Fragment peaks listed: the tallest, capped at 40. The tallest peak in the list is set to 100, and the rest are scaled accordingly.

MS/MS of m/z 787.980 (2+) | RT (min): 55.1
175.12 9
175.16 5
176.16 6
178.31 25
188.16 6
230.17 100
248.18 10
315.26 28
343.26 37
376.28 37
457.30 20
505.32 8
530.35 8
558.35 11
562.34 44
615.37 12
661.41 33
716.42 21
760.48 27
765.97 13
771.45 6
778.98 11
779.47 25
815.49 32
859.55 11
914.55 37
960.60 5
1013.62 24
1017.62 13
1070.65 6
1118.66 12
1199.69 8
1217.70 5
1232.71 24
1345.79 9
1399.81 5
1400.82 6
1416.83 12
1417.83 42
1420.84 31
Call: (+229.16)-INTGTVVVGEK(+229.16) [0.99]
Mods: a TMT 6/10/11-plex tag on the N-terminus and a TMT 6/10/11-plex tag on K11
Monoisotopic mass: 1573.9445 Da
Share of listed intensity explained: 76%
Bond coverage: 10 of 10
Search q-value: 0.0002
Precursor neutral mass: 1573.945 Da
Order not shown by the fragments: none
Fragment annotation: tag ion at 230.17, y3 at 562.34, y1 at 376.28, b1 at 343.26, b7 at 914.55, y4 at 661.41, b6 at 815.49, a1 at 315.26, y5 at 760.48, precursor-17(2+) at 779.47, y10 at 1232.71, b8 at 1013.62, b5 at 716.42, b2 at 457.30, y8 at 1017.62, b4 at 615.37, y9 at 1118.66, precursor-18(2+) at 778.98, y6 at 859.55, b3 at 558.35, b10 at 1199.69, y2 at 505.32, a3 at 530.35, b9 at 1070.65, y7 at 960.60

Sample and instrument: Organism: Arabidopsis thaliana. Experimental condition: strain: Col-4; material: seedlings; genotype: wild type; medium: half-strength Murashige and Skoog, 1% sucrose, agar; fraction: 5. Proteins were cut into peptides with trypsin. Fragmentation by HCD; spectra measured on Orbitrap Fusion Lumos.